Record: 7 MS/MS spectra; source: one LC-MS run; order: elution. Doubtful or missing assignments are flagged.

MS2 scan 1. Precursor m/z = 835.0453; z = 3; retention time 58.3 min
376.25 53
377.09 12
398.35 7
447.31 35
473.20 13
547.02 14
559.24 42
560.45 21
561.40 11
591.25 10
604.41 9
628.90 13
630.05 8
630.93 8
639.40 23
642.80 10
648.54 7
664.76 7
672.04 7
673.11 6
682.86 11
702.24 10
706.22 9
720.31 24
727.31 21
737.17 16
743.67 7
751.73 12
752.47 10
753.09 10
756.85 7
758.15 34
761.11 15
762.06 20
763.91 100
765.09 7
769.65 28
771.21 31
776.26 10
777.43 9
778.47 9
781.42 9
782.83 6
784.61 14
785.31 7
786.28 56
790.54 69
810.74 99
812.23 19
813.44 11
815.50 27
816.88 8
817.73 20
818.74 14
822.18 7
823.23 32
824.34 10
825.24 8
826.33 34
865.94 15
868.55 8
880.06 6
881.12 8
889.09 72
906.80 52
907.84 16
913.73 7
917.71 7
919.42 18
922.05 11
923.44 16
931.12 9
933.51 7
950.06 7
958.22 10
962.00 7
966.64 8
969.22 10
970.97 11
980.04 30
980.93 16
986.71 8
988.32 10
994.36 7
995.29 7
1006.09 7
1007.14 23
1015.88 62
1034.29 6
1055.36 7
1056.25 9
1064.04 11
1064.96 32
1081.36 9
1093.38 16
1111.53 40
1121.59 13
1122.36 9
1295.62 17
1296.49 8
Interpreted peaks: {"376.25": "y1 +K[TMT6plex]", "447.31": "y2 +A", "727.31": "y4 +S[Phospho]L", "1295.62": "y9", "648.54": "y9 2+", "919.42": "b7", "1034.29": "b8 +D", "1121.59": "b9 +S", "889.09": "b15 2+", "923.44": "b16-H3PO4 2+", "980.04": "b17-H3PO4 2+", "1015.88": "b18-H3PO4 2+", "639.40": "b11-H3PO4 2+ or y9-H2O 2+", "682.86": "b12-H3PO4 2+ or y10-H2O 2+", "823.23": "b14-H2O 2+ or y14-H3PO4 2+", "377.09": "y1 isotope", "1296.49": "y9 isotope"}
Best match: [TMT6plex]-SSELDASDSSS[Phospho]SSNLS[Phospho]LAK[TMT6plex]
Estimated confidence: 0.45
Other candidates: [TMT6plex]-SSELDASDSS[Phospho]SSSNLS[Phospho]LAK[TMT6plex] (0.20); [TMT6plex]-SSELDASDSSSS[Phospho]SNLS[Phospho]LAK[TMT6plex] (0.15); something unlisted (0.20)

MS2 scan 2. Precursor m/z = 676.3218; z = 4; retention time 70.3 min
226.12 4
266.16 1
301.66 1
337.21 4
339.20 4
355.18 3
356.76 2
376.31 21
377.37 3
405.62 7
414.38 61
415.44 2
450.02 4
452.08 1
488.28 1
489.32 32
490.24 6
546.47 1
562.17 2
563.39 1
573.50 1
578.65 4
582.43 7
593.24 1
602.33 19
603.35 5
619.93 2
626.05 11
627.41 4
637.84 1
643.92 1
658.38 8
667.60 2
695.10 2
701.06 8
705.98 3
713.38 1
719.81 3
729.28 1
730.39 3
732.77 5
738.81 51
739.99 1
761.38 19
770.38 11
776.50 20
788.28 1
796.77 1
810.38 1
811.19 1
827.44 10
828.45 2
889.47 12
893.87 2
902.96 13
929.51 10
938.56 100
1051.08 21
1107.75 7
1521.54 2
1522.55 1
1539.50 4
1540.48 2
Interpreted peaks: {"376.31": "y1 +K[TMT6plex]", "489.32": "y2 +I", "602.33": "y3 +L", "730.39": "y4 +Q", "827.44": "y5 +P", "414.38": "y5 2+", "582.43": "y9 2+", "719.81": "b9 2+", "1539.50": "b10 +T", "770.38": "b10 2+", "938.56": "b14 2+", "1051.08": "b16 2+ +PQ", "1107.75": "b17 2+ +L", "1521.54": "b10-H2O", "761.38": "b10-H2O 2+", "889.47": "b14-H3PO4 2+", "902.96": "b13 2+ or y14 2+", "929.51": "b14-H2O 2+ or b6-H3PO4", "377.37": "y1 isotope", "490.24": "y2 isotope", "603.35": "y3 isotope", "828.45": "y5 isotope", "1522.55": "b10-H2O isotope", "1540.48": "b10 isotope"}
Best match: [TMT6plex]-RES[Phospho]ESES[Phospho]DETPPAAPQLIK[TMT6plex]
Estimated confidence: 0.35
Other candidates: [TMT6plex]-RES[Phospho]ES[Phospho]ESDETPPAAPQLIK[TMT6plex] (0.25); [TMT6plex]-RESESES[Phospho]DET[Phospho]PPAAPQLIK[TMT6plex] (0.15); [TMT6plex]-RES[Phospho]ESESDET[Phospho]PPAAPQLIK[TMT6plex] (0.10)

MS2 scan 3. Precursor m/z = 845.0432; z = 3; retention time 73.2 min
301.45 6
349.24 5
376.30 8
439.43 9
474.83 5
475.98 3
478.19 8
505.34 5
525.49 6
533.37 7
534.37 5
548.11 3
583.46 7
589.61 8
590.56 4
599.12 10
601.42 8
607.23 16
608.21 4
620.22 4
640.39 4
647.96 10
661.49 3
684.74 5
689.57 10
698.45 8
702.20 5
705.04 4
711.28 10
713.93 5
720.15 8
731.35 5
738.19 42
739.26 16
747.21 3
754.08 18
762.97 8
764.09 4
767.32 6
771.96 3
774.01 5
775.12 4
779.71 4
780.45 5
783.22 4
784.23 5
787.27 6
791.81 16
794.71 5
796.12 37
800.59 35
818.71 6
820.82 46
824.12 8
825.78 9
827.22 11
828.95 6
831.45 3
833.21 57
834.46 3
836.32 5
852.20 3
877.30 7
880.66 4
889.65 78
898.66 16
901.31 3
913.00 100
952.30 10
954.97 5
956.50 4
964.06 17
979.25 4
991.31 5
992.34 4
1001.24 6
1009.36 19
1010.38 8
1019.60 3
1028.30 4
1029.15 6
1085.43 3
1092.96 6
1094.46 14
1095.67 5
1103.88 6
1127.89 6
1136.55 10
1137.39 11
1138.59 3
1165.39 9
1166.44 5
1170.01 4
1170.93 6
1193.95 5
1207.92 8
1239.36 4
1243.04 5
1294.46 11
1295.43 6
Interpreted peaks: {"349.24": "y3 +SSR", "478.19": "y4 +E", "607.23": "y5 +E", "738.19": "y6 +M", "1009.36": "y9 +GTI", "1239.36": "y11 +TE", "620.22": "y11 2+", "684.74": "y12 2+ +E", "731.35": "b5", "1094.46": "b8 +S[Phospho]PV", "1165.39": "b9 +A", "1294.46": "b10 +E", "647.96": "b10 2+", "698.45": "b11 2+ +T", "791.81": "b13 2+ +EG", "898.66": "b15 2+ +TI", "964.06": "b16 2+ +M", "1136.55": "b19 2+ +EES", "711.28": "y13-H2O 2+", "599.12": "b10-H3PO4 2+", "889.65": "b15-H2O 2+", "1137.39": "a9", "720.15": "y13 2+ or y6-H2O", "833.21": "b14-H2O 2+ or y7-H2O", "952.30": "y8 or y17 2+", "608.21": "y5 isotope", "739.26": "y6 isotope", "1010.38": "y9 isotope", "1166.44": "b9 isotope", "1295.43": "b10 isotope"}
Best match: [TMT6plex]-ESSPTS[Phospho]PVAETEGTIMEESSR
Estimated confidence: 0.80
Other candidates: [TMT6plex]-ESS[Phospho]PTSPVAETEGTIMEESSR (0.10)

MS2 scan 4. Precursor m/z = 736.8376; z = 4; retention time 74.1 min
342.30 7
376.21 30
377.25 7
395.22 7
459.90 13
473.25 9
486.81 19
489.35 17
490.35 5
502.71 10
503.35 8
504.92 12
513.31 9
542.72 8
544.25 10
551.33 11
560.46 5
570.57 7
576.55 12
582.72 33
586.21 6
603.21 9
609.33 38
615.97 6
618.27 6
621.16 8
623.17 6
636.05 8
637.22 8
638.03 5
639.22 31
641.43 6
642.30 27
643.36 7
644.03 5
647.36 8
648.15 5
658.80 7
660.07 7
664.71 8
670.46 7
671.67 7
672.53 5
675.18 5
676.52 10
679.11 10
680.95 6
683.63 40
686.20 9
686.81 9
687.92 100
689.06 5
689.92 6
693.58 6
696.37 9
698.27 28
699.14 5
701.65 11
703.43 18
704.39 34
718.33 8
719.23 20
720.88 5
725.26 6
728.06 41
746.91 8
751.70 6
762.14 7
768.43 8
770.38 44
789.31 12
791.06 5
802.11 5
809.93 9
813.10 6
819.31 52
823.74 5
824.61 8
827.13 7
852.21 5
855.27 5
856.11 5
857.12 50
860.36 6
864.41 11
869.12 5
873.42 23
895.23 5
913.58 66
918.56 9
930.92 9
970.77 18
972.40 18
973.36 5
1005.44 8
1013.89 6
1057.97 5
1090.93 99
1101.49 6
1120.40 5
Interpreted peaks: {"489.35": "y4", "586.21": "y5 +P", "683.63": "y6 +P", "502.71": "y9 2+ +PGS[Phospho]", "873.42": "y15 2+", "582.72": "y15 3+", "930.92": "y16 2+ +N", "676.52": "y17 3+ +S[Phospho]", "513.31": "b3 +[TMT6plex]-ALV", "642.30": "b4 +E", "789.31": "b5 +F", "918.56": "b6 +E", "1101.49": "b8-H3PO4", "819.31": "b12-H2O 2+", "824.61": "y15-H3PO4 2+ or y14 2+", "970.77": "b15-H3PO4 2+ or b14 2+", "490.35": "y4 isotope", "643.36": "b4 isotope"}
Best match: [TMT6plex]-ALVEFES[Phospho]NPEETREPGS[Phospho]PPSVQR
Estimated confidence: 0.50
Other candidates: [TMT6plex]-ALVEFESNPEET[Phospho]REPGS[Phospho]PPSVQR (0.40)

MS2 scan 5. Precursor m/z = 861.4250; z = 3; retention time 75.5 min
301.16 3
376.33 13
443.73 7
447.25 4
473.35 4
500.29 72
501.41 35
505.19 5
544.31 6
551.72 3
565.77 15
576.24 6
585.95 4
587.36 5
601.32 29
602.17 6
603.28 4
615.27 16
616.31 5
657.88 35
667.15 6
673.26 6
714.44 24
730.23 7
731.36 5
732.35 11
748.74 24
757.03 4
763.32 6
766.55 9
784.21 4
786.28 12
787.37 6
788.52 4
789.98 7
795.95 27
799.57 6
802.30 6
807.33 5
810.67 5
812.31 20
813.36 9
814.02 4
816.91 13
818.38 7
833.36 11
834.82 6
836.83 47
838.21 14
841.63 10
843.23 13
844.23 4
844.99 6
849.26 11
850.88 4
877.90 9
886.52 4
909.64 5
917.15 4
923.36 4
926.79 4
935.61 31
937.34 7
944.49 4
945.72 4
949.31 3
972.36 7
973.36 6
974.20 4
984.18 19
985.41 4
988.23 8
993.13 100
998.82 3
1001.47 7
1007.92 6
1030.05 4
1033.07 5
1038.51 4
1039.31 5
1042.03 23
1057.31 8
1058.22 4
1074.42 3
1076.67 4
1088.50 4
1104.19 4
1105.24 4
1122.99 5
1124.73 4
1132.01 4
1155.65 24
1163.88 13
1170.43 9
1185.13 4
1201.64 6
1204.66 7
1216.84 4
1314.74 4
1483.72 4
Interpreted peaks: {"500.29": "y4", "615.27": "y5 +D", "730.23": "y6 +D", "849.26": "y14 2+", "886.52": "b4", "1001.47": "b5 +D", "565.77": "b6 2+ +E", "1201.64": "b7 +A", "601.32": "b7 2+", "1314.74": "b8 +L", "657.88": "b8 2+", "714.44": "b9 2+ +L", "1204.66": "b17 2+", "1057.31": "y9-H3PO4", "1170.43": "y10-H3PO4", "1483.72": "y13-H3PO4", "877.90": "b12-H3PO4 2+", "935.61": "b13-H3PO4 2+", "993.13": "b14-H3PO4 2+", "301.16": "a1", "1042.03": "b14 2+ or b15-H3PO4 2+", "1155.65": "b17-H3PO4 2+ or y9", "616.31": "y5 isotope", "1058.22": "y9-H3PO4 isotope"}
Best match: [TMT6plex]-VK[TMT6plex]AEDEALLS[Phospho]EEDDPIDR
Estimated confidence: 0.99

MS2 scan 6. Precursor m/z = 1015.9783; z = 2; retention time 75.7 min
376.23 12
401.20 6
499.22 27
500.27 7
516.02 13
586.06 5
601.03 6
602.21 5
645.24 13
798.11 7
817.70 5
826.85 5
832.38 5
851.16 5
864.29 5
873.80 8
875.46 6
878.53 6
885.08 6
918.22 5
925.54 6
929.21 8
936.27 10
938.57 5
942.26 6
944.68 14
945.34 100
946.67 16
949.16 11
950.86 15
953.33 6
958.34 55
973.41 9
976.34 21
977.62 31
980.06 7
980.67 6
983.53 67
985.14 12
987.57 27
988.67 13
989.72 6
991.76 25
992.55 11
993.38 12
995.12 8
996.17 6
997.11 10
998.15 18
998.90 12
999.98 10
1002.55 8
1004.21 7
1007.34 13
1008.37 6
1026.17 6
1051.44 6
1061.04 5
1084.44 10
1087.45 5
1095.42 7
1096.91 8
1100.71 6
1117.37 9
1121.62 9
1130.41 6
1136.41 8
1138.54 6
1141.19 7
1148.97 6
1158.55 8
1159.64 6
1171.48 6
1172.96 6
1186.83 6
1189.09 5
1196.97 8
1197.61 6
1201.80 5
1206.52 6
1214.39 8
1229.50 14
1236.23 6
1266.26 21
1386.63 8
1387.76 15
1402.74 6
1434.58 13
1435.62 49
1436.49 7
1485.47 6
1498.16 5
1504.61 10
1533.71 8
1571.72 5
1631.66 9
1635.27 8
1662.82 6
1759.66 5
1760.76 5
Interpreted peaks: {"401.20": "y3 +EPR", "516.02": "y4 +D", "645.24": "y5 +E", "1434.58": "y12", "1158.55": "b8", "1386.63": "b10 +LD", "1759.66": "b13 +EDE", "1117.37": "y9-H2O", "499.22": "b3-H3PO4", "878.53": "b6-H2O", "500.27": "b3-H3PO4 isotope", "1159.64": "b8 isotope", "1760.76": "b13 isotope"}
Best match: [TMT6plex]-VTS[Phospho]PTTYVLDEDEPR
Estimated confidence: 0.80
Other candidates: [TMT6plex]-VT[Phospho]SPTTYVLDEDEPR (0.10); something unlisted (0.10)

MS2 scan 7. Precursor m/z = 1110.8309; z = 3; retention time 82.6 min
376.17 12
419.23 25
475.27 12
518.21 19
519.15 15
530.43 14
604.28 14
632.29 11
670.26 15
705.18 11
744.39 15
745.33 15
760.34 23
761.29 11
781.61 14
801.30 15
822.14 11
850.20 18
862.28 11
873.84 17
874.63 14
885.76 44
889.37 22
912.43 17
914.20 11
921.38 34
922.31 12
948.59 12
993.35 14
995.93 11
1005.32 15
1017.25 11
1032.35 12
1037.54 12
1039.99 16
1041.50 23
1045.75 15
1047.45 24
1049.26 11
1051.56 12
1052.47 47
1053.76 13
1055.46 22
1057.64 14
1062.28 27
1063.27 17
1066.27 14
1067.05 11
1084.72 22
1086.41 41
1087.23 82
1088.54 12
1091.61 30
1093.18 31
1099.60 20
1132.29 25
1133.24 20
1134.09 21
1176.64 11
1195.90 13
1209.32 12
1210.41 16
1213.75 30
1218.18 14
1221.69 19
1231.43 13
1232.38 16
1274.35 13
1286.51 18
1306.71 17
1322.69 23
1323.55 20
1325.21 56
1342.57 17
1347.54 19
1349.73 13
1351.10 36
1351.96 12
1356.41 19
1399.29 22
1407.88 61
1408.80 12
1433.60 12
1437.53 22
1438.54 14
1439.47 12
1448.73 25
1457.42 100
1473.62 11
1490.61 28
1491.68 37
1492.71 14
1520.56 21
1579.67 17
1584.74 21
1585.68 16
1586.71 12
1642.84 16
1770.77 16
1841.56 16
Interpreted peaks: {"419.23": "y3 +DER", "518.21": "y4 +V", "760.34": "y6 +EI", "889.37": "y7 +E", "1231.43": "y10 +VDQ", "1433.60": "y12 +SD", "1490.61": "y13 +G", "781.61": "y14 2+ +A", "873.84": "y17 2+ +GGA", "1176.64": "y22 2+", "1322.69": "b10", "1437.53": "b11 +D", "1584.74": "b12 +F", "885.76": "b15 2+ +GGA", "921.38": "b16 2+ +A", "1221.69": "b22 2+", "1286.51": "b23 2+ +E", "1473.62": "y13-NH3", "1491.68": "y28-H2O 2+", "1041.50": "b19-H2O 2+", "1407.88": "b26-H3PO4 2+", "670.26": "b5-H3PO4 or b11-H3PO4 2+", "1052.47": "a8 or y20-H2O 2+", "761.29": "y6 isotope", "1323.55": "b10 isotope", "1438.54": "b11 isotope", "1585.68": "b12 isotope"}
Best match: [TMT6plex]-TAQAS[Phospho]PNTELDFGGAAGSDVDQEEIVDER
Estimated confidence: 0.95

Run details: The sample material stems from Homo sapiens. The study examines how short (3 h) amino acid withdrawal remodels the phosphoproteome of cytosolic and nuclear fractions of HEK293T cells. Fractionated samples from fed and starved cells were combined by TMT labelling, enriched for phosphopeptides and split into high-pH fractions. Conditions of this sample: strain: HEK293T; material: cells; extract: phosphopeptide enrichment (Fe-NTA); fraction: 2. enzyme=trypsin. Run on Orbitrap Fusion Lumos, fragmented with CID. Fragment masses are of low resolution, good to about 0.5 m/z.